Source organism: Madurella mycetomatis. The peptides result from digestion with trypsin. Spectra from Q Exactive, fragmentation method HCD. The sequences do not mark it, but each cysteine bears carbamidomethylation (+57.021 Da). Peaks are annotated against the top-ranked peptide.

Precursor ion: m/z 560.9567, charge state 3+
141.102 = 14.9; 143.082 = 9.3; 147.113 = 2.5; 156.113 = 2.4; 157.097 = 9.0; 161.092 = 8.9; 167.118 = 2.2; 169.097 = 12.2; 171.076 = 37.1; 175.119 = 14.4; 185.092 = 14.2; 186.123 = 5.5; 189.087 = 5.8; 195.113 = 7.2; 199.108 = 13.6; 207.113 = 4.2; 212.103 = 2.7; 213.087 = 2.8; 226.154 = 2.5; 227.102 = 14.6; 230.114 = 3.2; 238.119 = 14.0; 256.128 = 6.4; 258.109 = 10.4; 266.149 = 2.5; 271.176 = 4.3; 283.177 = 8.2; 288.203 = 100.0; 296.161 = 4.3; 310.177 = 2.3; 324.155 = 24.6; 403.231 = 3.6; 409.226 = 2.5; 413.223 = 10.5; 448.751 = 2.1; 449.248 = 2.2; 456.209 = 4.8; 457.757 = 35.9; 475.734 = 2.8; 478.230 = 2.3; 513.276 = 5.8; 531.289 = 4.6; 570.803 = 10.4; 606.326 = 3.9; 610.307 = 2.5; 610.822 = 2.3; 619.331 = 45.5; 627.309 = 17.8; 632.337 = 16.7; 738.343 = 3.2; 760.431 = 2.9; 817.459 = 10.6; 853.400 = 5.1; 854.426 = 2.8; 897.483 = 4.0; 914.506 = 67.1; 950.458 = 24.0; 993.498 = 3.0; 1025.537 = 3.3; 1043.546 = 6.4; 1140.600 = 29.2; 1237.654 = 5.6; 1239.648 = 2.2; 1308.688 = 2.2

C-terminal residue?
Arginine, i.e. R.

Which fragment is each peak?
ion	m/z
y1 +R	175.119
y2 +I	288.203
y3 +D	403.231
y4 +Q	531.289
y4++	266.149
y5 +T	632.337
y6 +K	760.431
y7 +G	817.459
y7++	409.226
y8 +P	914.506
y8++	457.757
y9 +E	1043.546
y10 +P	1140.600
y10++	570.803
y11 +P	1237.654
y11++	619.331
y12 +A	1308.688
b2 +ST	189.087
y2-NH3	271.176
y4-H2O	513.276
y8-NH3	897.483
y8-H2O++	448.751
y8-NH3++	449.248
y9-H2O	1025.537
y11-NH3++	610.822
b2-H2O	171.076
b3-H2O	258.109
a2	161.092
internal-PA-CO	141.102
internal-SP-CO	157.097
internal-PP-CO	167.118
internal-PA	169.097
internal-SP	185.092
internal-GK	186.123
internal-PP	195.113
internal-PE-CO	199.108
internal-TQ-H2O	212.103
internal-PE	227.102
internal-TQ	230.114
internal-SPA-H2O	238.119
internal-SPA	256.128
internal-PGK	283.177
internal-PPE	324.155
internal-PPEPG	478.230
internal-PPEPGK	606.326
internal-PGKTQD	627.309

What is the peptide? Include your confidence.
STSPAPPEPGKTQDIR (prob. 0.99)

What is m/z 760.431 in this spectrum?
m/z 760.431 is labelled y6, which refers to the last 6 residues (KTQDIR), charge 1+.

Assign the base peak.
At m/z 288.203: y2, corresponding to the last 2 residues (IR), charge 1+.

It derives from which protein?
2-isopropylmalate synthase (MMYC01_210657, A0A175VP16), residues 465 to 480.

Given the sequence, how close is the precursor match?
That is an error of +0.2 ppm, since the calculated m/z is 560.9566.